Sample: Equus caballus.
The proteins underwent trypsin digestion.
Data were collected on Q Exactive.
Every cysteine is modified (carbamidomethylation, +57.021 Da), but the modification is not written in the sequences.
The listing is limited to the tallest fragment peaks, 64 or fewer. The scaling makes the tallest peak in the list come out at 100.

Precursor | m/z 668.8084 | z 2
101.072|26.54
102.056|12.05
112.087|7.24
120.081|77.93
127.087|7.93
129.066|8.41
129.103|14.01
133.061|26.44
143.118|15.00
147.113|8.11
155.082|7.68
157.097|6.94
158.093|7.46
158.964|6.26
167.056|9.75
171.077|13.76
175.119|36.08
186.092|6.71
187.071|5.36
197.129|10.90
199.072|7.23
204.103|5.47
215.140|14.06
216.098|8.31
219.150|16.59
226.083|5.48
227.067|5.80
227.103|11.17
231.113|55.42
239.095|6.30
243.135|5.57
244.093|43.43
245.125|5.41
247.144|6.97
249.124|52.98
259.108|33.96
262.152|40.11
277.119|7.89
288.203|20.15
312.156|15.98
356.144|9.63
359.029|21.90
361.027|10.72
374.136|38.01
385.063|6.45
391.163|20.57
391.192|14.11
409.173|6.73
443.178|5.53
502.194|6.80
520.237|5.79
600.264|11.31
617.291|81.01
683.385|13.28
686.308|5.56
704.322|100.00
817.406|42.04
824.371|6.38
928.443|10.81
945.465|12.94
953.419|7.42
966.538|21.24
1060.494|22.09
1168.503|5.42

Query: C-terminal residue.
That is arginine (R).

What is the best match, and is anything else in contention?
EFDQLSPEESR
Conf.: near certain

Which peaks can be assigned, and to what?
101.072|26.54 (imm(Q))
102.056|12.05 (a1)
112.087|7.24 (imm(R-NH3))
120.081|77.93 (imm(F))
127.087|7.93 (unknown)
129.066|8.41 (unknown)
129.103|14.01 (unknown)
133.061|26.44 (unknown)
143.118|15.00 (unknown)
147.113|8.11 (unknown)
155.082|7.68 (unknown)
157.097|6.94 (unknown)
158.093|7.46 (y1-NH3)
158.964|6.26 (unknown)
167.056|9.75 (unknown)
171.077|13.76 (unknown)
175.119|36.08 (y1)
186.092|6.71 (unknown)
187.071|5.36 (unknown)
197.129|10.90 (unknown)
199.072|7.23 (unknown)
204.103|5.47 (unknown)
215.140|14.06 (unknown)
216.098|8.31 (internal DQ-CO)
219.150|16.59 (unknown)
226.083|5.48 (unknown)
227.067|5.80 (unknown)
227.103|11.17 (internal PE)
231.113|55.42 (unknown)
239.095|6.30 (unknown)
243.135|5.57 (unknown)
244.093|43.43 (internal DQ)
245.125|5.41 (y2-NH3)
247.144|6.97 (unknown)
249.124|52.98 (a2)
259.108|33.96 (b2-H2O)
262.152|40.11 (y2)
277.119|7.89 (b2)
288.203|20.15 (unknown)
312.156|15.98 (unknown)
356.144|9.63 (internal PEE)
359.029|21.90 (unknown)
361.027|10.72 (unknown)
374.136|38.01 (b3-H2O)
385.063|6.45 (unknown)
391.163|20.57 (internal FDQ)
391.192|14.11 (y3)
409.173|6.73 (unknown)
443.178|5.53 (internal SPEE)
502.194|6.80 (b4-H2O)
520.237|5.79 (y4)
600.264|11.31 (y5-NH3)
617.291|81.01 (y5)
683.385|13.28 (unknown)
686.308|5.56 (y6-H2O)
704.322|100.00 (y6)
817.406|42.04 (y7)
824.371|6.38 (unknown)
928.443|10.81 (y8-NH3)
945.465|12.94 (y8)
953.419|7.42 (unknown)
966.538|21.24 (unknown)
1060.494|22.09 (y9)
1168.503|5.42 (unknown)

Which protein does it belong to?
Reticulocalbin-3 (RCN3, F6Q6A8), residues 67 to 77.

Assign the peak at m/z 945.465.
The ion at m/z 945.465 is y8, corresponding to the last 8 residues (QLSPEESR), charge 1+.

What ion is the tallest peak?
m/z 704.322 = y6; the last 6 residues (SPEESR), charge 1+.